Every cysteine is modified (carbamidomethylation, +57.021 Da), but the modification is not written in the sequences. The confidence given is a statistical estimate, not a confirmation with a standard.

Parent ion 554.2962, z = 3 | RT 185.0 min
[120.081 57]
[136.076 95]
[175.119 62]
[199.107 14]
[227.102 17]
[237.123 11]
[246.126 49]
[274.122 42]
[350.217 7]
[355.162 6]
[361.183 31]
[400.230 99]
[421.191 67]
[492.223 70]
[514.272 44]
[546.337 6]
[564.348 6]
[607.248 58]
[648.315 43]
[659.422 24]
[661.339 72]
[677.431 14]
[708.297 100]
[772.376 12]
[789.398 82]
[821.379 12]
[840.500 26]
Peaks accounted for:
| m/z | ion |
|---|---|
| 708.297 | y6 |
| 136.076 | imm(Y) |
| 492.223 | y4 |
| 175.119 | y1 |
| 607.248 | y5 |
| 361.183 | y3 |
| 840.500 | b7 |
| 659.422 | b6-18 |
| 677.431 | b6 |
| 821.379 | y7 |
| 350.217 | b3 |
| 564.348 | b5 |
| 546.337 | b5-18 |
Ranking: {"VLHLTIYLTDMADR": "almost certain"}
Chemical formula: C74H121N19O22S; Calculated monoisotopic mass: 1659.8654 Da; Matched intensity: 45%; Bonds covered: 9 of 13; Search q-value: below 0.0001; Source protein: Endoribonuclease L-PSP (PP_3496, Q88H65); Protein positions: 77-90; Organism: Pseudomonas putida; Precursor neutral mass: 1659.867 Da; Order not shown by the fragments: V1-H3, L4-T5, A12-D13
Apparently also in the isolation window: CLFINPEQFNPAGR (3+), giving b2 274.122, y4 400.230, b3 421.191, y5 514.272, b5 648.315, y6 661.339, y7 789.398

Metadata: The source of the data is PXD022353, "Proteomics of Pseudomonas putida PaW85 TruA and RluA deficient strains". Sample source (organism): Pseudomonas putida KT2440. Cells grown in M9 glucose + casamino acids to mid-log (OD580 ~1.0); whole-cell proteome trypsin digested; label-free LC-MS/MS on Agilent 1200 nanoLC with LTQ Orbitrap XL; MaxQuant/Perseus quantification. Sample conditions: strain: PaW85 (KT2440 isogenic); material: whole cells; genotype: rluA deletion; medium: M9 glucose + casamino acids; time: mid-log phase. Digested with trypsin. Source instrument: LTQ Orbitrap XL.